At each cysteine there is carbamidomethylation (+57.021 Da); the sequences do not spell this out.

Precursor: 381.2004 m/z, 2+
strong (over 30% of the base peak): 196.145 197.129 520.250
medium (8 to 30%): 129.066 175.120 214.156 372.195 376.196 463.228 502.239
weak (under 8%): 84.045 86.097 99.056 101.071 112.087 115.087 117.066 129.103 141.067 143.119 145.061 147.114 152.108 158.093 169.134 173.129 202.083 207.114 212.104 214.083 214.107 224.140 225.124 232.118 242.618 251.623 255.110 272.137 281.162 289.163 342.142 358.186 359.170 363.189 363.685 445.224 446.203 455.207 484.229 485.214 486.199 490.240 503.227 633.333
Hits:
- QIGSSNR | 0.99
Modified residues: none; Chemical formula: C29H52N12O12; Calculated monoisotopic mass: 760.3828 Da; Precursor error: +4.6 ppm; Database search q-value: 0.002; Measured neutral mass: 760.386 Da; Termini: one end was not made by the enzyme; Order not fixed by the main ion series: none
Interpreted peaks: 520.250 = y5; 376.196 = y3; 214.156 = a2; 372.195 = prec-H2O++; 175.120 = y1; 463.228 = y4; 502.239 = y5-H2O; 633.333 = y6; 503.227 = y5-NH3; 86.097 = immonium L/I; 225.124 = b2-NH3; 224.140 = b2-H2O; 289.163 = y2; 84.045 = immonium Q-NH3; 272.137 = y2-NH3; 117.066 = int. GS-CO; 359.170 = y3-NH3; 145.061 = int. GS; 251.623 = y5-H2O++; 101.071 = a1; 158.093 = y1-NH3; 112.087 = immonium R-NH3; 232.118 = y4++; 202.083 = int. SN; 446.203 = y4-NH3; 358.186 = y3-H2O; 281.162 = b3-H2O

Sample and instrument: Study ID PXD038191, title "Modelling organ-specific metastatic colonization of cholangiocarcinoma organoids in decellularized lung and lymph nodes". The sample derives from Homo sapiens. Decellularized human lung and lymph node extracellular matrix scaffolds were profiled by proteomics to define tissue-specific ECM composition. The scaffolds serve as a model of metastatic colonization by cholangiocarcinoma organoids. This deposit covers the decellularized tissue samples, label-free. Sample conditions: material: decellularized lung tissue. Proteins were cut into peptides with trypsin. Instrument used: Orbitrap Fusion Lumos. Fragmentation used: HCD.